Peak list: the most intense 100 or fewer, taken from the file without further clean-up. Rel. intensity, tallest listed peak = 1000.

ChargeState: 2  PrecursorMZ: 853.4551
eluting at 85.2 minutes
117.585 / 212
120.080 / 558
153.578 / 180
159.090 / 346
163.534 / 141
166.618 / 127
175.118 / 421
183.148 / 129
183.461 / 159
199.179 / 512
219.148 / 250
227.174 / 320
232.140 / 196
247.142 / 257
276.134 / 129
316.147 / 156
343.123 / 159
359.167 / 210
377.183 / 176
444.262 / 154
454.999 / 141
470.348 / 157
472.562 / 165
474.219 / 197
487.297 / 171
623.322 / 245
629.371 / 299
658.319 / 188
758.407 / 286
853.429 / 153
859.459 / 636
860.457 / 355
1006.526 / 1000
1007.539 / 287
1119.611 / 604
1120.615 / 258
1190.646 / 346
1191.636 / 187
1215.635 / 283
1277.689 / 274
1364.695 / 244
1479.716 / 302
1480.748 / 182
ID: ILDSSALFTEAALQAR
Confidence: 0.99
Other candidates: nothing close
Modified residues: none
Formula: C75H124N20O25
Error: -5.3 ppm
Bond coverage: 11 of 15
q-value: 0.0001
Protein: Apolipoprotein N-acyltransferase (lnt, A0A0K2GCV3)
Residues: 473-488
Taxon: Nitrospira moscoviensis
Peak annotations: 175.118 y1, 487.297 y4, 629.371 y6, 758.407 y7, 859.459 y8, 1006.526 y9, 1119.611 y10, 1190.646 y11, 1277.689 y12, 1364.695 y13, 1479.716 y14, 227.174 b2, 199.179 a2, 316.147 int LDS, 120.080 F immonium, 860.457 y8 M+1, 1120.615 y10 M+1

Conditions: Sampled organism(s): Nitrospira moscoviensis. The sample: run type: fraction series; strain: M-1; genome: NZ_CP011801.1; material: cells; medium: NOB mineral salts medium with nitrite; setting: membrane bioreactor, steady state; extract: soluble protein fraction, high pH reversed-phase fractionated; fraction: high pH fraction 7. Proteolytic enzyme: trypsin. The peptides were measured on Q Exactive.